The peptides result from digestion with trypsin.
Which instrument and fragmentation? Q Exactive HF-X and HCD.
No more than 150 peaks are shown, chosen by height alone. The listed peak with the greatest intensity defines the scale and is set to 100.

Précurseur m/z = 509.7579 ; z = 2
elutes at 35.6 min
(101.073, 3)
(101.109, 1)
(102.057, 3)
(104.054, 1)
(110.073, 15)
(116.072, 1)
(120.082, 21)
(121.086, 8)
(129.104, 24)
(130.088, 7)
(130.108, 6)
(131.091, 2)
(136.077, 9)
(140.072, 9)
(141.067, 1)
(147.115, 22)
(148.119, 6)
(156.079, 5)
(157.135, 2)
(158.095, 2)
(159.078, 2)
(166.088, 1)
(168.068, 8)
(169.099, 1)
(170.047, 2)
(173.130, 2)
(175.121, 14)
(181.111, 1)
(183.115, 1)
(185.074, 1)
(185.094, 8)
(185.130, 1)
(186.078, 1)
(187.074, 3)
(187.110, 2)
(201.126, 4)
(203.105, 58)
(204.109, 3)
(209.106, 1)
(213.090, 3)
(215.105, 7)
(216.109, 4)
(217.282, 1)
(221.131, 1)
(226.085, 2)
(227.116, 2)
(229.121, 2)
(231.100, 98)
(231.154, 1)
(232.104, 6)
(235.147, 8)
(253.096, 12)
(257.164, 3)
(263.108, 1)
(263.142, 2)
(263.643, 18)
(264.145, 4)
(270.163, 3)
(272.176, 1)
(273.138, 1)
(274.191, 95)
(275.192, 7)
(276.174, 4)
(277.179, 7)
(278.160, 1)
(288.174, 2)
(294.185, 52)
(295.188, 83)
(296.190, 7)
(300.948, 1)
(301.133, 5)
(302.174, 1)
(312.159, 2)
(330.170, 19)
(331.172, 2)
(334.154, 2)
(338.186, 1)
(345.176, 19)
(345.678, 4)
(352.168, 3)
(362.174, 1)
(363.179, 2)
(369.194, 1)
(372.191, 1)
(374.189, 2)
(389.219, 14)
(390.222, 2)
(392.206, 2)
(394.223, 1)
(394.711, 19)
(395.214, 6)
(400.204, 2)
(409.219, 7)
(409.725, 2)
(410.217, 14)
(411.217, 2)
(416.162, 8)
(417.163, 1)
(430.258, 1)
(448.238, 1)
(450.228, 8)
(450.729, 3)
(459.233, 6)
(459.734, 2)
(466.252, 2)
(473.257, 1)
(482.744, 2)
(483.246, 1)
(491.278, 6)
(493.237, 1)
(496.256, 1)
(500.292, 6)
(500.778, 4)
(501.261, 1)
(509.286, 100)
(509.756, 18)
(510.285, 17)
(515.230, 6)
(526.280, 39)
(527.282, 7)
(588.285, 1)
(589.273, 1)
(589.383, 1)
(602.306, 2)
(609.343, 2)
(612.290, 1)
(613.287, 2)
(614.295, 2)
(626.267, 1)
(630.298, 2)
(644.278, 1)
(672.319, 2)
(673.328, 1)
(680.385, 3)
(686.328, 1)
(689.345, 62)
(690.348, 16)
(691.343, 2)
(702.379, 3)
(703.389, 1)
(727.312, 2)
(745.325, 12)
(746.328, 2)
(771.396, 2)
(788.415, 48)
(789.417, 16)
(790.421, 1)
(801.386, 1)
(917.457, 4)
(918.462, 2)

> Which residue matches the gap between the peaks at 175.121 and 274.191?
Between the peaks lies a gap of 99.070, matching valine (V), for which the residue mass is 99.068.

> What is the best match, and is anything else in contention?
TEVYHDVR [0.99]

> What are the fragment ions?
231.100 = b2+, 274.191 = y2+, 689.345 = y5+, 203.105 = a2+, 788.415 = y6+, 526.280 = y4+, 394.711 = y6++, 345.176 = y5++, 330.170 = b3+, 509.756 = parent++, 263.643 = y4++, 690.348 = y5+ isotope, 789.417 = y6+ isotope, 110.073 = imm(H), 389.219 = y3+, 175.121 = y1+, 253.096 = int(HD), 745.325 = b6+, 136.077 = imm(Y), 235.147 = int(VY-CO), 416.162 = int(YHD), 450.228 = y7-H2O++, 275.192 = y2+ isotope, 215.105 = int(DV), 527.282 = y4+ isotope, 232.104 = b2+ isotope, 395.214 = y6++ isotope, 515.230 = int(VYHD), 459.233 = y7++, 301.133 = int(YH), 917.457 = y7+, 345.678 = y5++ isotope, 201.126 = int(EV-CO), 264.145 = y4++ isotope, 213.090 = b2-H2O+, 102.057 = imm(E), 204.109 = a2+ isotope, 257.164 = y2-NH3+, 450.729 = y7-H2O++ isotope, 352.168 = int(HDV), 187.110 = int(DV-CO), 331.172 = b3+ isotope, 400.204 = int(VYH), 672.319 = y5-NH3+, 312.159 = b3-H2O+, 229.121 = int(EV), 630.298 = b5+, 158.095 = y1-NH3+, 459.734 = y7++ isotope, 746.328 = b6+ isotope, 263.142 = int(VY), 390.222 = y3+ isotope, 918.462 = y7+ isotope, 727.312 = b6-H2O+, 372.191 = y3-NH3+, 302.174 = a3+, 273.138 = int(YH-CO), 612.290 = b5-H2O+, 417.163 = int(YHD) isotope, 493.237 = b4+, 790.421 = y6+ 2nd isotope, 673.328 = y5-NH3+ isotope

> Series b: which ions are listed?
b2, b3, b4, b5 and b6.

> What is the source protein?
Adenylate kinase (adk, A0AB35G074, Leuconostoc gelidum), residues 174 to 181; the same sequence is also encoded elsewhere (other genes: 1).

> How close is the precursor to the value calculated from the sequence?
m/z calculated: 509.7513. Resulting error: +13.0 ppm.

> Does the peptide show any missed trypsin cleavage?
None were missed.